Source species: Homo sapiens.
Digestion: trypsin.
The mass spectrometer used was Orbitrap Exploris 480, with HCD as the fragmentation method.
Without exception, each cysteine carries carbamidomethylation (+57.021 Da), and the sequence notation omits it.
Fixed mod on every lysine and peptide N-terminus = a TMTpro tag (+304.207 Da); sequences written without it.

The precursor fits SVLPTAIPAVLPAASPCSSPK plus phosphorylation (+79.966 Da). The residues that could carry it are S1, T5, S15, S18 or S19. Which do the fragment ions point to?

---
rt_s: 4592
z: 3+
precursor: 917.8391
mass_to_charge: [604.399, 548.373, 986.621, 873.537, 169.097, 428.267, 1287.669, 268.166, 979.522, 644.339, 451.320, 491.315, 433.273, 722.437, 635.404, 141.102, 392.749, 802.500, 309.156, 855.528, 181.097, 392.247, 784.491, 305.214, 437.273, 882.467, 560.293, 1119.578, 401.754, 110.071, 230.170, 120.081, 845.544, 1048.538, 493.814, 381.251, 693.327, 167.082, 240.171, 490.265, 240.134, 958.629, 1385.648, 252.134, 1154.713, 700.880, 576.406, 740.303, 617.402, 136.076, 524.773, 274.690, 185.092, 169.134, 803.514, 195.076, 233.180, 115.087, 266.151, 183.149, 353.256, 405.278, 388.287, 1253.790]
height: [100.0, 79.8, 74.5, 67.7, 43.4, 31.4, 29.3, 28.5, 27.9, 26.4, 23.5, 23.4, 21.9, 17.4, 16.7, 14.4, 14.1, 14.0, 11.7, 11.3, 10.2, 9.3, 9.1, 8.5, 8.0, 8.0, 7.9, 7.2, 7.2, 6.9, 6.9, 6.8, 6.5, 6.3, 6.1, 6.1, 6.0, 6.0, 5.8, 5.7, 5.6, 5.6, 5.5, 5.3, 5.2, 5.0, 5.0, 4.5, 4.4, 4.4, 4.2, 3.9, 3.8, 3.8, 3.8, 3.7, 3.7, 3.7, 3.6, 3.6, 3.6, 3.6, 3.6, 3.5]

y4 at 722.437, y5 at 882.467 and y6 at 979.522 will fit S15 but will not fit S18. y3 at 635.404, y4 at 722.437 and y6 at 979.522 can be explained by S15 but not by S19. The observation of b5 at 802.500, b6 at 873.537 and b7 at 986.621 is consistent with S15 and inconsistent with T5. S15 is the modified position, so the peptide reads SVLPTAIPAVLPAAS(ph)PCSSPK.

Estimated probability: 99%
Explained peaks: int PA-CO at 141.102; int SP-H2O at 167.082; int PA at 169.097; int SP at 185.092; int PAA at 240.134; int PAV at 268.166; y2++ at 274.690; tag ion at 305.214; int IPAV at 381.251; b1 at 392.247; y1 at 451.320; y6++ at 490.265; b2 at 491.315; y7-H3PO4++ at 524.773; y2 at 548.373; y8-H3PO4++ at 560.293; a3 at 576.406; b3 at 604.399; y3 at 635.404; y10-H3PO4++ at 644.339; y10++ at 693.327; y11-H3PO4++ at 700.880; y4 at 722.437; b5-H2O at 784.491; b5 at 802.500; a6 at 845.544; b6-H2O at 855.528; b6 at 873.537; y5 at 882.467; a7 at 958.629; y6 at 979.522; b7 at 986.621; y7-H3PO4 at 1048.538; y8-H3PO4 at 1119.578; b9 at 1154.713; b10 at 1253.790; y10-H3PO4 at 1287.669; y10 at 1385.648